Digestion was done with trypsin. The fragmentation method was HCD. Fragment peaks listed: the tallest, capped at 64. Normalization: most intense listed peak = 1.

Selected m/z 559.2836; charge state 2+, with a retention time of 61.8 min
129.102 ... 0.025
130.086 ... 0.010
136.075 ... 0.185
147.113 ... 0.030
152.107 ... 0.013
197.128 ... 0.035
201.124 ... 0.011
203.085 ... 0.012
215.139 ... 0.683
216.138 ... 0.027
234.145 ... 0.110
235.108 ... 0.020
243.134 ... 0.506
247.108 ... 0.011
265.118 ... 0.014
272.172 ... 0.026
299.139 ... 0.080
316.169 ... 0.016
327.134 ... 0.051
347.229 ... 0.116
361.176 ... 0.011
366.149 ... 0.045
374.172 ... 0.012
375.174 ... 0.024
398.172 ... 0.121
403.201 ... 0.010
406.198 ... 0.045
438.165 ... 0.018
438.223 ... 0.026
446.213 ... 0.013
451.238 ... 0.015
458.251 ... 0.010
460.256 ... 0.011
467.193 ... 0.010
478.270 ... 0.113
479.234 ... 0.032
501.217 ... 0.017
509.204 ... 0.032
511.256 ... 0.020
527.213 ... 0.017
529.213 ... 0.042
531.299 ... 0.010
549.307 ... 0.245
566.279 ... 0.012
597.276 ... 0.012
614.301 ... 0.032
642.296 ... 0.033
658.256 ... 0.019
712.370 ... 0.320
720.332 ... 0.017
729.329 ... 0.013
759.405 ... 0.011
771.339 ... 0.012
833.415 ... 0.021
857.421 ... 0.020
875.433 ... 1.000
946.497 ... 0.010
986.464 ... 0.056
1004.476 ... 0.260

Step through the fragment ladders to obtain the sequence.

The precursor is at m/z 559.2836, its charge is 2+, and its neutral mass is 1116.553 Da.

y series, C-terminal residue first, counted from water plus a proton (19.018):
y1 147.113: +128.095 = K
y2 234.145: +87.032 = S
y3 347.229: +113.084 = L/I
y4 478.270: +131.041 = M
y5 549.307: +71.037 = A
y6 712.370: +163.063 = Y
y7 875.433: +163.063 = Y
y8 1004.476: +129.043 = E
Last y -> MH+ (whole peptide): 113.08 = L/I

The b ions, taken from the N-terminus, build up from a proton (1.007):
b2 243.134: +242.127 = maybe E + L/I, or K + N; order not shown
b3 406.198: +163.064 = Y
b ion 771.339: +365.141 = a gap (residues unknown)
MH+ less water exceeds the last b ion by 328.21, corresponding to a gap (residues unknown)

Matched peptide: LEYYAMLSK. Calculated mass: 1116.553 Da. The ladders do not distinguish L from I.

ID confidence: 99%
What each peak is: 875.433 is y7; 215.139 is a2; 243.134 is b2; 712.370 is y6; 1004.476 is y8; 549.307 is y5; 136.075 is Imm-Y; 398.172 is YYA internal; 347.229 is y3; 478.270 is y4; 234.145 is y2; 299.139 is YY-CO internal; 986.464 is y8-H2O; 327.134 is YY internal; 406.198 is b3; 366.149 is YAM internal; 529.213 is YYAM internal; 479.234 is YAML internal; 147.113 is y1; 438.223 is y7^2+; 129.102 is y1-H2O; 235.108 is YA internal; 857.421 is y7-H2O; 527.213 is EYYA internal; 316.169 is AML internal; 203.085 is AM internal; 771.339 is b6; 201.124 is LS internal; 460.256 is y4-H2O; 130.086 is y1-NH3; 403.201 is AMLS internal; 531.299 is y5-H2O